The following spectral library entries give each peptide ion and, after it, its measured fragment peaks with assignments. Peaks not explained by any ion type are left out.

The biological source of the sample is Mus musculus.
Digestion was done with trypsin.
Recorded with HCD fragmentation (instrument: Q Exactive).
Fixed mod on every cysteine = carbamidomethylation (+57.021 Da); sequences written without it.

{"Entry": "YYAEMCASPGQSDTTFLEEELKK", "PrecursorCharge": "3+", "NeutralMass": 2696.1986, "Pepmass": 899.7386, "productMz": [201.088, 235.108, 275.208, 283.140, 292.078, 299.140, 319.107, 327.134, 364.151, 398.172, 485.200, 495.190, 527.214, 646.373, 775.421, 852.929, 861.438, 888.503, 896.428, 904.953, 940.469, 1020.479, 1020.984, 1035.570, 1136.619, 1150.518, 1186.044, 1186.543, 1237.682, 1439.723, 1440.732, 1567.764, 1721.858], "ab": [127, 46, 96, 140, 54, 999, 114, 606, 114, 308, 109, 67, 144, 78, 130, 86, 645, 112, 82, 170, 106, 96, 157, 167, 92, 135, 134, 357, 99, 171, 217, 81, 311], "assignment": ["int AE", "int YA", "y2", "int PGQ", "int MC", "a2", "int CAS", "b2", "int YAE", "b3", "int PGQSD", "int YAEM", "b4", "y5", "y6", "y15-17^2", "y15^2", "y7", "y16-17^2", "y16^2", "y17^2", "y18^2", "y18^2+i", "y8", "y9", "y20^2", "y21^2", "y21^2+i", "y10", "y12", "y12+i", "y13", "y15"]}
Assignment confidence: 99%